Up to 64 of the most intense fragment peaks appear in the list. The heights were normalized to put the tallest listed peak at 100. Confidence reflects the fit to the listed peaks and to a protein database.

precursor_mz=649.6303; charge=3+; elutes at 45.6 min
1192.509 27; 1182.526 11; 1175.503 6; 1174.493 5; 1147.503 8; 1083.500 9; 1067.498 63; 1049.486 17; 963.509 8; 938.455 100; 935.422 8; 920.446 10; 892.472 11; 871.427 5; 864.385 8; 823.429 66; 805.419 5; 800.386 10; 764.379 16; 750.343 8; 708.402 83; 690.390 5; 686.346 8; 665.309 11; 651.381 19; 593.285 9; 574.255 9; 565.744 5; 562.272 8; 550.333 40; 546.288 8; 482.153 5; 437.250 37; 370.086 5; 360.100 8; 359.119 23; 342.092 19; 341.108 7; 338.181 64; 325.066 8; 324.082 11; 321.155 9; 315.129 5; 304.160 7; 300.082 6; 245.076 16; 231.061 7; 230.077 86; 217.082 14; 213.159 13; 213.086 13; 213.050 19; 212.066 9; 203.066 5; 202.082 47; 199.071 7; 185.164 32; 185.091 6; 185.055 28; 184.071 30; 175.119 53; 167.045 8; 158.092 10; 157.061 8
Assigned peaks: y1 +R (175.119), y2 +E (304.160), y4 +LE (546.288), y6 +GM[Oxidation] (750.343), y7 +N (864.385), y8 +A (935.422), y10 +PD (1147.503), y10++ (574.255), b2 +VI (213.159), b11 (1083.500), y1-NH3 (158.092), y6-CH4SO (686.346), y7-CH4SO (800.386), y8-CH4SO (871.427), y10-NH3++ (565.744), a2 (185.164)
Shortlist:
* VIEGEGTNPDANGM[Oxidation]LEER (very high, 99%)
Modifications: oxidation on M14; Theoretical neutral mass: 1945.8687 Da; Share of listed intensity explained: 16%; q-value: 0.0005; Source protein: Kinesin-like protein unc-104 (B6RJZ4); Measured neutral mass: 1945.869 Da

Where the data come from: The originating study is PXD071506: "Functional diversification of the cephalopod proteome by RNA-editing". Species listed for the study: Homo sapiens and Doryteuthis pealeii. Digested with trypsin. Fragment spectra were generated by HCD and measured on Orbitrap Exploris 480.